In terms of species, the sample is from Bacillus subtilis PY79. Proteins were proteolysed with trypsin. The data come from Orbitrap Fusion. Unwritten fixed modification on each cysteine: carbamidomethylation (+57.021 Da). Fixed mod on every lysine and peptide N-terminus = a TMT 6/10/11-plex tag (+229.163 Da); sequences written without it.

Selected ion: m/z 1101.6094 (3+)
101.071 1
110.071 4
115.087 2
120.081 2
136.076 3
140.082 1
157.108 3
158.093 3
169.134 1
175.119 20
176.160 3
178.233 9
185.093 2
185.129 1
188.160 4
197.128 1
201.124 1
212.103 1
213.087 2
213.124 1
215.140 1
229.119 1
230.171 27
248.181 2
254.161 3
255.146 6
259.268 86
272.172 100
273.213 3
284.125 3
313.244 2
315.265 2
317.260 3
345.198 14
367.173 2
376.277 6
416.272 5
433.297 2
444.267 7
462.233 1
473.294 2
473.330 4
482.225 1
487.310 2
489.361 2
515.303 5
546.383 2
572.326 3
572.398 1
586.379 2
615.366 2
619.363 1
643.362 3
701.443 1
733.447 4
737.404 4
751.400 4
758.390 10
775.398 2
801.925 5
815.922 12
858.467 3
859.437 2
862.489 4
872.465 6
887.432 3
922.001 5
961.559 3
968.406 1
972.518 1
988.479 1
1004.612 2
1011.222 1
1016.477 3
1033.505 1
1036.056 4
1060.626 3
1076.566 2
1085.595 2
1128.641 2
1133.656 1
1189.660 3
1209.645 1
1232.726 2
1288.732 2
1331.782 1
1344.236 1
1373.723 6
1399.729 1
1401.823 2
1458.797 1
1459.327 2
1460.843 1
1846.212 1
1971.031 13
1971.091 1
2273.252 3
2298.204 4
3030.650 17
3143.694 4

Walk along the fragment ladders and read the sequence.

The precursor, m/z 1101.6094 with charge state 3+, has neutral mass 3301.806 Da.

Series: y; read from: C-terminus; start: water plus a proton (19.018):
y1 175.119: +156.101 = R
y2 272.172: +97.053 = P
y ion 1004.612: +732.440 = a stretch of undetermined residues
y ion 1133.656: +129.044 = E
y ion 1232.726: +99.070 = V
y ion 1331.782: +99.056 = V
y ion 1460.843: +129.061 = E
Intact peptide (MH+) less the final y ion: 1841.97 = a stretch of undetermined residues

With a proton (1.007) as the starting point, the b ladder from the N-terminus reads:
b1 345.198: +344.191 = D with the terminal +229.16
b2 444.267: +99.069 = V
b3 515.303: +71.036 = A
b4 572.326: +57.023 = G
b5 643.362: +71.036 = A
b6 758.390: +115.028 = D
b7 887.432: +129.042 = E
b8 1016.477: +129.045 = E
b9 1373.723: +357.246 = K(+229.16)

Given the precursor mass, the b ion at 1373.723 and the y ion at 1460.843 break bonds that are 469.25 apart: a stretch of undetermined residues

That gives DVAGADEEK<gap 469.25>EVVE<gap 732.440>PR; these steps do not settle the rest.

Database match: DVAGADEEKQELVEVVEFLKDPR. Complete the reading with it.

QELV accounts for the 469.25 gap (calc. 469.254).
FLK(tmt)D accounts for the 732.440 gap (calc. 732.437).
Calculated mass 3301.801 Da; observed 3301.806 Da.

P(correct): 99%
Interpreted peaks: 175.119 = y1 | 272.172 = y2 | 1004.612 = y6 | 1133.656 = y7 | 1232.726 = y8 | 1331.782 = y9 | 1460.843 = y10 | 345.198 = b1 | 444.267 = b2 | 515.303 = b3 | 572.326 = b4 | 643.362 = b5 | 758.390 = b6 | 887.432 = b7 | 1016.477 = b8 | 1373.723 = b9 | 751.400 = b10++ | 815.922 = b11++ | 872.465 = b12++ | 922.001 = b13++ | 1036.056 = b15++ | 1085.595 = b16++ | 157.108 = y1-H2O | 158.093 = y1-NH3 | 254.161 = y2-H2O | 255.146 = y2-NH3 | 416.272 = a2 | 487.310 = a3 | 615.366 = a5 | 859.437 = a7 | 988.479 = a8 | 185.093 = int. DP-CO | 201.124 = int. VE-CO | 213.087 = int. DP | 229.119 = int. VE | 473.294 = int. KD | 586.379 = int. LKD | 733.447 = int. FLKD | 101.071 = Imm-Q | 120.081 = Imm-F | 230.171 = cleaved tag